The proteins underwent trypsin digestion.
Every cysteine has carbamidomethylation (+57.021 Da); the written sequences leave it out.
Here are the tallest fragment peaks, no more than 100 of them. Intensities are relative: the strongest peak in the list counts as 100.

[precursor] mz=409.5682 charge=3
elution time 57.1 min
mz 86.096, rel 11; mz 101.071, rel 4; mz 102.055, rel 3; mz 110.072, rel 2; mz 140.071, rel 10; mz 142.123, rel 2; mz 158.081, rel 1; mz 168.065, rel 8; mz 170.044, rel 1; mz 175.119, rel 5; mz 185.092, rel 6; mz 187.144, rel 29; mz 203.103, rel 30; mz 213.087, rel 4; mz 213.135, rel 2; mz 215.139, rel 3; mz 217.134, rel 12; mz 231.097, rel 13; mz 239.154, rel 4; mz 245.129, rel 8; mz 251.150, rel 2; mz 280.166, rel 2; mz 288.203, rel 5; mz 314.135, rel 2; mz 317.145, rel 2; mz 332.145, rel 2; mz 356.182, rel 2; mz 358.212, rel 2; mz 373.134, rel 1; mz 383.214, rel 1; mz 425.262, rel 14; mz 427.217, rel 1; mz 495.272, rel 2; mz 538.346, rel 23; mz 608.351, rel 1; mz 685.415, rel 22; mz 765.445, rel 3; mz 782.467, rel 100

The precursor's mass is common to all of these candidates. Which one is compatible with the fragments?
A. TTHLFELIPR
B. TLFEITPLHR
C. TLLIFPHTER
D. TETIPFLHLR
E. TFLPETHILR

TETIPFLHLR (D). Ion types: b and y; matched: 2 for A, 4 for B, 3 for C, 9 for D and 3 for E.

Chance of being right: 99%
Fragment annotation: L/I immonium at 86.096 | E immonium at 102.055 | H immonium at 110.072 | y1+ at 175.119 | int. TI-CO at 187.144 | a2+ at 203.103 | b2-H2O+ at 213.087 | y3++ at 213.135 | int. TI at 215.139 | int. PF-CO at 217.134 | b2+ at 231.097 | int. PF at 245.129 | int. LH at 251.150 | y2+ at 288.203 | b3-H2O+ at 314.135 | b3+ at 332.145 | int. IPF at 358.212 | y3+ at 425.262 | b4-H2O+ at 427.217 | int. PFLH at 495.272 | y4+ at 538.346 | int. PFLHL at 608.351 | y5+ at 685.415 | y6-NH3+ at 765.445 | y6+ at 782.467